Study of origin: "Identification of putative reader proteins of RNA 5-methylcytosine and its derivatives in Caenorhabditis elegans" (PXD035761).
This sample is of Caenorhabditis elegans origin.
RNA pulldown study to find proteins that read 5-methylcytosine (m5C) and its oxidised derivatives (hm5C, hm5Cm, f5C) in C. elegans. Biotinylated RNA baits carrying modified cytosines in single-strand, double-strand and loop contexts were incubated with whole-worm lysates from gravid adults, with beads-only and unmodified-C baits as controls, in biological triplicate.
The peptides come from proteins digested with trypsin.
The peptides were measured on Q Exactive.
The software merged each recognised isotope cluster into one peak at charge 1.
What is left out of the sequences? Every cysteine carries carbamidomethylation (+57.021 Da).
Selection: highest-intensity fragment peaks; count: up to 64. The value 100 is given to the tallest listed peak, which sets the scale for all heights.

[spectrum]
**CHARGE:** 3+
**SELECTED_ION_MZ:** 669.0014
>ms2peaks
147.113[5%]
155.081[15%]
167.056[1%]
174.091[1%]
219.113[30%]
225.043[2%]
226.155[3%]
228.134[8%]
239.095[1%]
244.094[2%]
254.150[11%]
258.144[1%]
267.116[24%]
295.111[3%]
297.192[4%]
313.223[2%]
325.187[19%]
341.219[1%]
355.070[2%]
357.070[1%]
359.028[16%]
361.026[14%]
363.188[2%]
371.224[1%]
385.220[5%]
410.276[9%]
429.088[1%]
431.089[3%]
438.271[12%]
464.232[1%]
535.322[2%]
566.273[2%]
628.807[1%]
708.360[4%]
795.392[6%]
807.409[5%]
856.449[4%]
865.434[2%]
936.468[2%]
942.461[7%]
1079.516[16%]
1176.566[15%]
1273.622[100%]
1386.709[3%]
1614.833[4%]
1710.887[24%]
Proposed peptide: YMPGVALPPHFSPFTSEK
Confidence: confident
PTMs: none; Calculated monoisotopic mass: 2003.9815 Da; Precursor error: +0.4 ppm; Intensity explained: 73%; Neutral mass: 2003.982 Da; Stretches of unproven order: Y1-M2, G4-A6, P13-F14
Interpreted peaks:
1273.622 y11
267.116 a2
1710.887 y16
325.187 internal PGVA
1079.516 y9
1176.566 y10
155.081 internal PG
438.271 internal PGVAL
254.150 internal PGV
228.134 internal GVA
942.461 y8
795.392 y7
807.409 y15^2
147.113 y1
708.360 y6
295.111 b2
1386.709 y12
535.322 internal PGVALP
865.434 b16^2
566.273 internal PPHFS
363.188 y3
341.219 internal GVAL
464.232 y4
258.144 y2-H2O
628.807 y11-NH3^2